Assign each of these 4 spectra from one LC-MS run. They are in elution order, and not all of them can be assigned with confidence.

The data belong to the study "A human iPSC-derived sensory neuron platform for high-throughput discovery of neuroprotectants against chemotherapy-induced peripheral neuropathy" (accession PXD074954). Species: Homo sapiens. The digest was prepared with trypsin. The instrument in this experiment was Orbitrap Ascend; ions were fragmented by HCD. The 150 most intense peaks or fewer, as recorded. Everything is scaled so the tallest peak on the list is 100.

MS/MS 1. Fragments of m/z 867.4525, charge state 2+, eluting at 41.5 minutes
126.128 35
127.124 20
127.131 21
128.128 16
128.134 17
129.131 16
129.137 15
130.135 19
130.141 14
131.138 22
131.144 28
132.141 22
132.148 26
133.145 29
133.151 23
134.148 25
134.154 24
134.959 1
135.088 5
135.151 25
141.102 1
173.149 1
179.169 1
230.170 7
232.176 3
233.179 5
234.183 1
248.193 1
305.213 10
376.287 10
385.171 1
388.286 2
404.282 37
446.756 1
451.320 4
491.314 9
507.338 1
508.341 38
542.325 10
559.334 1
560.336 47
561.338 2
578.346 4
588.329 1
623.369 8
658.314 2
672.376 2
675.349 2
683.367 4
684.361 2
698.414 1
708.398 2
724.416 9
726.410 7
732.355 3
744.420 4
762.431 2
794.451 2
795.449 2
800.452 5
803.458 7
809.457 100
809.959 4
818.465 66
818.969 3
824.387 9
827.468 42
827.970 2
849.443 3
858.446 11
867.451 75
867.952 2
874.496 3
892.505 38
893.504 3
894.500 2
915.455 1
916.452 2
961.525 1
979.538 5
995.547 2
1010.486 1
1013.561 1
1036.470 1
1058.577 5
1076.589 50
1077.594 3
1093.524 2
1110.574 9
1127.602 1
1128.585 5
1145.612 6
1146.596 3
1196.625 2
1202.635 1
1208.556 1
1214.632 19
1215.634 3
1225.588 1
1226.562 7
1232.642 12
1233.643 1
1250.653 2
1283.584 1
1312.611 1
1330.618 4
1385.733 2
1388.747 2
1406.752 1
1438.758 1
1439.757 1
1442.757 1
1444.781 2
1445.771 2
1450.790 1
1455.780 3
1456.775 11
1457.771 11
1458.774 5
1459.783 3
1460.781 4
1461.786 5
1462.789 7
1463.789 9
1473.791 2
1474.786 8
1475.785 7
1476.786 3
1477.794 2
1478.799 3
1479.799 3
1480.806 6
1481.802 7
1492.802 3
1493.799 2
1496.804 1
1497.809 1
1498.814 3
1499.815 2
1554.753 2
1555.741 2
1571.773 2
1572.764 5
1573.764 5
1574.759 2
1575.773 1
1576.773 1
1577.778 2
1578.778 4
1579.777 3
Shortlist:
  (tmtpro)-VSS(ph)PSPATDGK(tmtpro) [0.99]
Fragment annotation: 451.320 is y1 +K(tmtpro), 508.341 is y2 +G, 623.369 is y3 +D, 724.416 is y4 +T, 795.449 is y5 +A, 892.505 is y6 +P, 446.756 is y6^2, 979.538 is y7 +S, 1076.589 is y8 +P, 1330.618 is y10 +SS(ph), 404.282 is b1 +(tmtpro)-V, 491.314 is b2 +S, 658.314 is b3 +S(ph), 1010.486 is b7, 1226.562 is b9 +TD, 1283.584 is b10 +G, 874.496 is y6-H2O, 961.525 is y7-H2O, 1058.577 is y8-H2O, 1145.612 is y9-H3PO4, 1225.588 is y9-H2O, 1232.642 is y10-H3PO4, 1312.611 is y10-H2O, 560.336 is b3-H3PO4, 744.420 is b5-H3PO4, 824.387 is b5-H2O, 1013.561 is b8-H3PO4, 1093.524 is b8-H2O, 1128.585 is b9-H3PO4, 1208.556 is b9-H2O, 376.287 is a1, 818.465 is p-H3PO4^2, 858.446 is p-H2O^2, 867.451 is p^2, 385.171 is internal PATD, 305.213 is tag ion, 126.128 is reporter, 127.124 is reporter, 127.131 is reporter, 128.128 is reporter, 128.134 is reporter, 129.131 is reporter, 129.137 is reporter, 130.135 is reporter, 130.141 is reporter, 131.138 is reporter, 131.144 is reporter, 132.141 is reporter, 132.148 is reporter, 133.145 is reporter, 133.151 is reporter, 134.148 is reporter, 134.154 is reporter, 135.151 is reporter, 561.338 is b3-H3PO4 M+1, 818.969 is p-H3PO4^2 M+1, 867.952 is p^2 M+1, 893.504 is y6 M+1, 894.500 is y6 M+2, 1077.594 is y8 M+1, 1233.643 is y10-H3PO4 M+1

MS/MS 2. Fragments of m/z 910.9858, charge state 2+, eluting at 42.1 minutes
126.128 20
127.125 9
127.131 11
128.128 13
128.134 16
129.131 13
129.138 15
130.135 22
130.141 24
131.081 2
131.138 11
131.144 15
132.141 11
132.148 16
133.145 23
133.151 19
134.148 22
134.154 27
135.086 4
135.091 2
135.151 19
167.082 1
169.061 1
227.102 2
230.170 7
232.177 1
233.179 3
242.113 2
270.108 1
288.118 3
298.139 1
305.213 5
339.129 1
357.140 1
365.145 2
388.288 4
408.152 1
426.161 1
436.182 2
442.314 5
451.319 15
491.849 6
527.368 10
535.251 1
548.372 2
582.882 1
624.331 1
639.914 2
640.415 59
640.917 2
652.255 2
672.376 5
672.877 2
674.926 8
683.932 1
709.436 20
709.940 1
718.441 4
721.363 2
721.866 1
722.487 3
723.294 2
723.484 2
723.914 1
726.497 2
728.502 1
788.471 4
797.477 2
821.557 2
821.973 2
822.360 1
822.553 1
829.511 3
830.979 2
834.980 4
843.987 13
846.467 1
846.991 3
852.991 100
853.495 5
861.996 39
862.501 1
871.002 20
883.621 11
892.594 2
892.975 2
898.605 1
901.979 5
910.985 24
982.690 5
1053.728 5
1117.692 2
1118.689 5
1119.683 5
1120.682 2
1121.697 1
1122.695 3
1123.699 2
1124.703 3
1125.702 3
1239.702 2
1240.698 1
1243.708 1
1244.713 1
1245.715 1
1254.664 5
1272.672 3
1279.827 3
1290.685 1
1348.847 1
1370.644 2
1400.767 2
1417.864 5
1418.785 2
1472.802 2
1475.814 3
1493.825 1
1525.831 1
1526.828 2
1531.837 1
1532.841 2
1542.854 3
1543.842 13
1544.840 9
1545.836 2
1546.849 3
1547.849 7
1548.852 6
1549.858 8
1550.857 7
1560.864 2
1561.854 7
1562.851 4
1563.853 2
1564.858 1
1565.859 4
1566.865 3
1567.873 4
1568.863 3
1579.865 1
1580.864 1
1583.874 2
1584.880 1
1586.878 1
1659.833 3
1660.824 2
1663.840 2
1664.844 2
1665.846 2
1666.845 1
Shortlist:
  (ac)-SGTSS(ph)PEAVK(tmtpro)K(tmtpro) [0.98]
Fragment annotation: 451.319 is y1 +K(tmtpro), 883.621 is y2 +K(tmtpro), 982.690 is y3 +V, 1053.728 is y4 +A, 1279.827 is y6 +PE, 640.415 is y6^2, 723.914 is y7^2 +S(ph), 846.467 is y10^2 +GTS, 288.118 is b3 +(ac)-SGT, 1370.644 is b10, 582.882 is y5-H2O^2, 1348.847 is y7-H3PO4, 674.926 is y7-H3PO4^2, 718.441 is y8-H3PO4^2, 797.477 is y10-H3PO4^2, 169.061 is b2-H2O, 270.108 is b3-H2O, 357.140 is b4-H2O, 1272.672 is b10-H3PO4, 861.996 is p-H3PO4^2, 901.979 is p-H2O^2, 910.985 is p^2, 298.139 is internal PEA, 829.511 is internal PEAVK(tmtpro), 305.213 is tag ion, 126.128 is reporter, 127.125 is reporter, 127.131 is reporter, 128.128 is reporter, 128.134 is reporter, 129.131 is reporter, 129.138 is reporter, 130.135 is reporter, 130.141 is reporter, 131.138 is reporter, 131.144 is reporter, 132.141 is reporter, 132.148 is reporter, 133.145 is reporter, 133.151 is reporter, 134.148 is reporter, 134.154 is reporter, 135.151 is reporter, 640.917 is y6^2 M+1, 862.501 is p-H3PO4^2 M+1

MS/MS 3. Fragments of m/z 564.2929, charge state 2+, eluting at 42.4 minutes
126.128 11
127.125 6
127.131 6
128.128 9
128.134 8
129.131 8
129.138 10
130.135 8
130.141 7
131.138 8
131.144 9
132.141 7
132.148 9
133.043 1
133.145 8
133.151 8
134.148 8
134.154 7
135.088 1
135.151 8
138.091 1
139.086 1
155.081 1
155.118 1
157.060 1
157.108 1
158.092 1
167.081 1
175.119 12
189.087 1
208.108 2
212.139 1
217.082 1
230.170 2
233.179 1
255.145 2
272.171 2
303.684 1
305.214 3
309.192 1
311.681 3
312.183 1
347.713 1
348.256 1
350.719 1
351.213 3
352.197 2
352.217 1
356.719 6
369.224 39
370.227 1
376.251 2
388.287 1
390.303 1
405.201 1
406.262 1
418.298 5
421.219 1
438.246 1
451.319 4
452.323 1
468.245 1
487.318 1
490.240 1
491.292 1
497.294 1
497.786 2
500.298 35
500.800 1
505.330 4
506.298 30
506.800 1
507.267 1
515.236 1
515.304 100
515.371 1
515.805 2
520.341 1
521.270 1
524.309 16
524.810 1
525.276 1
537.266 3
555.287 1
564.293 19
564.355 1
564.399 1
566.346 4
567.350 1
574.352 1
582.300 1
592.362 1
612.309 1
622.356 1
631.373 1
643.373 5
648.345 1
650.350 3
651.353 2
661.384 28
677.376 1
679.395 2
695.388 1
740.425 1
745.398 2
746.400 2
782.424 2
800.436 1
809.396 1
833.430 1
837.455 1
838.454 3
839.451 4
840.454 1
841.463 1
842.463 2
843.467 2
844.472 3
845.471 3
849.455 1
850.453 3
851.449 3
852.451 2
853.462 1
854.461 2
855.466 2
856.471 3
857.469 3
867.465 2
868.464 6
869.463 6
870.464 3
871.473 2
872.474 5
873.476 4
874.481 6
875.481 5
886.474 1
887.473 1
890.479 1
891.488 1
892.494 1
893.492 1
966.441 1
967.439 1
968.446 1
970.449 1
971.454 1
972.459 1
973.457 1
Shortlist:
  (tmtpro)-LSSS(ph)PPR [0.90]
  (tmtpro)-LSS(ph)SPPR [0.05]
The doubt is over which residue is modified.
Fragment annotation under the best match: 175.119 is y1 +R, 272.171 is y2 +P, 369.224 is y3 +P, 418.298 is b1 +(tmtpro)-L, 505.330 is b2 +S, 592.362 is b3 +S, 157.108 is y1-H2O, 158.092 is y1-NH3, 255.145 is y2-NH3, 351.213 is y3-H2O, 352.197 is y3-NH3, 438.246 is y4-H3PO4, 525.276 is y5-H3PO4, 612.309 is y6-H3PO4, 487.318 is b2-H2O, 574.352 is b3-H2O, 661.384 is b4-H3PO4, 390.303 is a1, 515.304 is p-H3PO4^2, 555.287 is p-H2O^2, 564.293 is p^2, 305.214 is tag ion, 126.128 is reporter, 127.125 is reporter, 127.131 is reporter, 128.128 is reporter, 128.134 is reporter, 129.131 is reporter, 129.138 is reporter, 130.135 is reporter, 130.141 is reporter, 131.138 is reporter, 131.144 is reporter, 132.141 is reporter, 132.148 is reporter, 133.145 is reporter, 133.151 is reporter, 134.148 is reporter, 134.154 is reporter, 135.151 is reporter, 352.217 is y3-H2O M+1, 370.227 is y3 M+1, 515.805 is p-H3PO4^2 M+1

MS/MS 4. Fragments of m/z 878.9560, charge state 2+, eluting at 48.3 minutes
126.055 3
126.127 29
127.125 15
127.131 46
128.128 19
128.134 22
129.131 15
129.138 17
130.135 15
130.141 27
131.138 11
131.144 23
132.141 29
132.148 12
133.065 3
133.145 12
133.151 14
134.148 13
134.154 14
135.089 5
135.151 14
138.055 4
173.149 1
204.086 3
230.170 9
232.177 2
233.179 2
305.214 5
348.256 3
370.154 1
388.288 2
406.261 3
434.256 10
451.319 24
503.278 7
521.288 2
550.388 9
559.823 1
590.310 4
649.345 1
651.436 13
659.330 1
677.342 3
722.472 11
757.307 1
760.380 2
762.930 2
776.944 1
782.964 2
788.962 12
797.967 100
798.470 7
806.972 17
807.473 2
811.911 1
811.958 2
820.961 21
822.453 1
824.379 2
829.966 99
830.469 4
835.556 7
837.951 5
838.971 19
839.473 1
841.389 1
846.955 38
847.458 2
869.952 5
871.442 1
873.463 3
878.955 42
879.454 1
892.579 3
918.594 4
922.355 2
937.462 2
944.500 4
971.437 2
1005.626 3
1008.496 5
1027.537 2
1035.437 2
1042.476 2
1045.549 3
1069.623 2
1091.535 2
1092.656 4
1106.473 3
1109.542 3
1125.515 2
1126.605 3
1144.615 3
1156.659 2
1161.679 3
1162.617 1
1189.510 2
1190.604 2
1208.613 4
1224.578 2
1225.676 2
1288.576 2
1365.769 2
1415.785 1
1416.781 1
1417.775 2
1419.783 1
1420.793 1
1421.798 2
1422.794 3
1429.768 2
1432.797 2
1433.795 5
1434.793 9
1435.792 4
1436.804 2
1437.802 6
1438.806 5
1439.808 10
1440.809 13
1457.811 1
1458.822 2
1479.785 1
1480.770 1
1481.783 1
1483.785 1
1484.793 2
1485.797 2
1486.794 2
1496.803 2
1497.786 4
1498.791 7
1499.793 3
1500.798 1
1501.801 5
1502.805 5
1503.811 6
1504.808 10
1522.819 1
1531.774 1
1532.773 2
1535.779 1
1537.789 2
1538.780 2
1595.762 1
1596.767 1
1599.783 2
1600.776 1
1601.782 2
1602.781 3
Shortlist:
  (tmtpro)-ESS(ph)SM(ox)LATVK(tmtpro) [0.50]
  (tmtpro)-ES(ph)SSM(ox)LATVK(tmtpro) [0.45]
The doubt is over which residue is modified.
Fragment annotation under the best match: 451.319 is y1 +K(tmtpro), 550.388 is y2 +V, 651.436 is y3 +T, 722.472 is y4 +A, 835.556 is y5 +L, 1069.623 is y7 +SM(ox), 434.256 is b1 +(tmtpro)-E, 521.288 is b2 +S, 922.355 is b5 +S(ph)SM(ox), 1035.437 is b6 +L, 1106.473 is b7 +A, 918.594 is y6-CH4SO, 1005.626 is y7-CH4SO, 1225.676 is y9-H3PO4, 503.278 is b2-H2O, 590.310 is b3-H3PO4, 677.342 is b4-H3PO4, 757.307 is b4-H2O, 824.379 is b5-H3PO4, 937.462 is b6-H3PO4, 971.437 is b6-CH4SO, 1008.496 is b7-H3PO4, 1042.476 is b7-CH4SO, 1109.542 is b8-H3PO4, 1189.510 is b8-H2O, 1208.613 is b9-H3PO4, 1288.576 is b9-H2O, 406.261 is a1, 829.966 is p-H3PO4^2, 846.955 is p-CH4SO^2, 869.952 is p-H2O^2, 878.955 is p^2, 305.214 is tag ion, 126.127 is reporter, 127.125 is reporter, 127.131 is reporter, 128.128 is reporter, 128.134 is reporter, 129.131 is reporter, 129.138 is reporter, 130.135 is reporter, 130.141 is reporter, 131.138 is reporter, 131.144 is reporter, 132.141 is reporter, 132.148 is reporter, 133.145 is reporter, 133.151 is reporter, 134.148 is reporter, 134.154 is reporter, 135.151 is reporter, 830.469 is p-H3PO4^2 M+1, 847.458 is p-CH4SO^2 M+1, 879.454 is p^2 M+1